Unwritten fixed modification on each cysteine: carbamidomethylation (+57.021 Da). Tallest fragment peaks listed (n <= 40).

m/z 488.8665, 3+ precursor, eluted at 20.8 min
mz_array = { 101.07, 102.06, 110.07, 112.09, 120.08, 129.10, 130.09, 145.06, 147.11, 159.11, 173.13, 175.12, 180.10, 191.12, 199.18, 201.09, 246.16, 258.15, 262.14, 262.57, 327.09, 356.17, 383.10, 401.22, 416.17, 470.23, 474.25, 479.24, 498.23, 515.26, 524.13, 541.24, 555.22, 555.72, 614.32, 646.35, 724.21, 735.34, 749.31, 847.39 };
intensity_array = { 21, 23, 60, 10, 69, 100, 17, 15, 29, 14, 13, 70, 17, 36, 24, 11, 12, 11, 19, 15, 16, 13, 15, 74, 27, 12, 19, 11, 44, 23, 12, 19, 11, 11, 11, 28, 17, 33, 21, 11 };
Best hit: AFHNEAQVNPER, carrying an iron(III) ion in place of three protons (+52.911 Da) at an undetermined site
Match confidence: weak, 40%
Close rivals: -
Neutral mass: 1463.578 Da
Fragment assignments:
101.07,immonium Q
102.06,immonium E
110.07,immonium H
112.09,immonium R-NH3
120.08,immonium F
175.12,y1
191.12,a2
356.17,b3
401.22,y3
416.17,y10+++
498.23,y4-NH3
515.26,y4
614.32,y5

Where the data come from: Taxon: Homo sapiens. The sample: time: 1 h; method: label-free. The protease used was trypsin. Fragmentation was done with HCD.